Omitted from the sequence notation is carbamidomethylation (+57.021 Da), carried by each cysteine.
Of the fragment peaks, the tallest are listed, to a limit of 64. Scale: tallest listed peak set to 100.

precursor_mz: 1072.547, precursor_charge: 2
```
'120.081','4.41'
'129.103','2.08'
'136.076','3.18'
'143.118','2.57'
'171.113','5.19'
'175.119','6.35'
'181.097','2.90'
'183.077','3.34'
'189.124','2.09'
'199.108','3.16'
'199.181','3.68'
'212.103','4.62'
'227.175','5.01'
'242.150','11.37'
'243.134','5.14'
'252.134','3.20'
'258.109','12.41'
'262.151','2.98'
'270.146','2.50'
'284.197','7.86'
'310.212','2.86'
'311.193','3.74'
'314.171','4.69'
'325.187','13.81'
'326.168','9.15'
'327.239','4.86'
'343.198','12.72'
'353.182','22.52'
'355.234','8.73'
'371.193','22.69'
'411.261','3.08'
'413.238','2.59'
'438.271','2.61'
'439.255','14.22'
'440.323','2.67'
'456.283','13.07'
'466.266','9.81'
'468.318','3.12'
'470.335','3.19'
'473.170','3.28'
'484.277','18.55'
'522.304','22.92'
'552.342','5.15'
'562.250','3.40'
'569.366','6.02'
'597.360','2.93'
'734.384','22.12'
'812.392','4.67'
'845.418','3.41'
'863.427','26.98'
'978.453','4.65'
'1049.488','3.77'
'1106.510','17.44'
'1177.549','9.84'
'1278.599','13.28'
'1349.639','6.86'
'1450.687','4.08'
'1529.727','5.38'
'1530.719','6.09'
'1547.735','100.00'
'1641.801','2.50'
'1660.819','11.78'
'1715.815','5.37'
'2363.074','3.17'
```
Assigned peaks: y1 +R (175.119), y2 +S (262.151), y4 +FI (522.304), y6 +PD (734.384), y7 +E (863.427), y8 +D (978.453), y9 +A (1049.488), y10 +G (1106.510), y11 +A (1177.549), y12 +T (1278.599), y13 +A (1349.639), y14 +T (1450.687), y15 +P (1547.735), y16 +L (1660.819), b3 +EAG (258.109), b4 +L (371.193), b5 +L (484.277), b6 +L (597.360), y7-H2O (845.418), y15-H2O (1529.727), y15-NH3 (1530.719), b2-H2O (183.077), b4-H2O (353.182), b5-H2O (466.266), a4 (343.198), a5 (456.283), a6 (569.366), internal GL-CO (143.118), internal GL (171.113), internal PT-H2O (181.097), internal PT (199.108), internal LL-CO (199.181), internal LL (227.175), internal AGL (242.150), internal PTA-H2O (252.134), internal PTA (270.146), internal GLL (284.197), internal AGLL (355.234), imm. F (120.081)
Candidates, best first:
1. EAGLLLPTATAGADEPDFISR (0.99)
PTMs: none; Share of listed intensity explained: 80%; Cleavages seen: 16 of 20; Order not shown by the fragments: E1-G3, P16-D17, F18-I19

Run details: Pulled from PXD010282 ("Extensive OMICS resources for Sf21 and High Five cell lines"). The study's record names Spodoptera frugiperda and Trichoplusia ni. Experimental condition: strain: Sf21; material: cells; extract: tryptic peptides, high pH reversed-phase prefractionated; method: MaxQuant Andromeda peak list, HCD FTMS. Proteins were digested with trypsin. Processing: isotope clusters collapsed and converted to charge 1; other peaks left as measured.